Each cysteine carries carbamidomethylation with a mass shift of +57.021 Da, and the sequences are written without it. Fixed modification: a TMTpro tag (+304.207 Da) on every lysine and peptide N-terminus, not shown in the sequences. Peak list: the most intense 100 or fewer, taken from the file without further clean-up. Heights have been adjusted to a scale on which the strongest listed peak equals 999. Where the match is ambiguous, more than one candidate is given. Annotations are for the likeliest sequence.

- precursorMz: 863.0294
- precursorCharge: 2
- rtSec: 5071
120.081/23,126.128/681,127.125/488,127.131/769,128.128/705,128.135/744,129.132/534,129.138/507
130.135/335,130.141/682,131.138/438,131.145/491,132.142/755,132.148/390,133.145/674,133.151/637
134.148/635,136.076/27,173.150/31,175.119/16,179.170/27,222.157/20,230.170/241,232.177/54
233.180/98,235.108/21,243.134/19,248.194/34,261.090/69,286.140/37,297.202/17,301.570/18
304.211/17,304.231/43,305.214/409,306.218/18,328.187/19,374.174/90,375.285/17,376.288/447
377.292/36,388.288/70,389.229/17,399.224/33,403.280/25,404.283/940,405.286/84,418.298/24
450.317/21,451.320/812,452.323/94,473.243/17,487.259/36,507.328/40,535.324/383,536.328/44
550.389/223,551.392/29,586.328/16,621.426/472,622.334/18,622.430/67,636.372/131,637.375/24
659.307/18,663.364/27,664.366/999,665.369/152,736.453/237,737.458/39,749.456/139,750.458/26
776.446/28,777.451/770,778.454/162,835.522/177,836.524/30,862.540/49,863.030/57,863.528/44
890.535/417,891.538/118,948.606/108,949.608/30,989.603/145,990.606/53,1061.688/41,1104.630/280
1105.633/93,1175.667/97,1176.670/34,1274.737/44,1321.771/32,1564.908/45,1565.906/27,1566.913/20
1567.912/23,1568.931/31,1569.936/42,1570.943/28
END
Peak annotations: y1 +K 451.320, y2 +V 550.389, y3 +A 621.426, y4 +D 736.453, y5 +V 835.522, y6 +I 948.606, y7 +I 1061.688, y9 +ME 1321.771, b1 +V 404.283, b2 +M 535.324, b3 +E 664.366, b4 +I 777.451, b5 +I 890.535, b6 +V 989.603, b7 +D 1104.630, b8 +A 1175.667, b9 +V 1274.737, a1 376.288, a2 507.328, a3 636.372, a4 749.456, a5 862.540, parent++ 863.030, internal-EI 243.134, internal-ME 261.090, internal-VDA 286.140, internal-IVD 328.187, internal-MEI 374.174, internal-IVDA 399.224, internal-MEII 487.259, tag ion 305.214, reporter 126.128, reporter 127.125, reporter 127.131, reporter 128.128, reporter 128.135, reporter 129.132, reporter 129.138, reporter 130.135, reporter 130.141, reporter 131.138, reporter 131.145, reporter 132.142, reporter 132.148, reporter 133.145, reporter 133.151, reporter 134.148, tag ion isotope 306.218, a1 isotope 377.292, b1 isotope 405.286, y1 isotope 452.323, b2 isotope 536.328, y2 isotope 551.392, y3 isotope 622.430, a3 isotope 637.375, b3 isotope 665.369, y4 isotope 737.458, a4 isotope 750.458, b4 isotope 778.454, y5 isotope 836.524, parent++ isotope 863.528, b5 isotope 891.538, y6 isotope 949.608, b6 isotope 990.606, b7 isotope 1105.633, b8 isotope 1176.670
Candidates, best first:
1. VMEIIVDAVK	0.99
Molecular formula: C66[13C]14H139N13[15N]4O21S; Error: +2.3 ppm; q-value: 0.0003; Organism: Rattus norvegicus; Neutral mass: 1724.044 Da; Residues the ladder does not order: none

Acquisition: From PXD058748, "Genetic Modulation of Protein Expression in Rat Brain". Taxonomy: Rattus norvegicus. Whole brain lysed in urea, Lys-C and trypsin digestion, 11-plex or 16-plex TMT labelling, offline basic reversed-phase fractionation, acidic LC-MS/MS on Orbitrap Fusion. Sample details: material: whole brain. Enzyme: trypsin. Acquisition details: instrument Orbitrap Fusion, fragmentation HCD.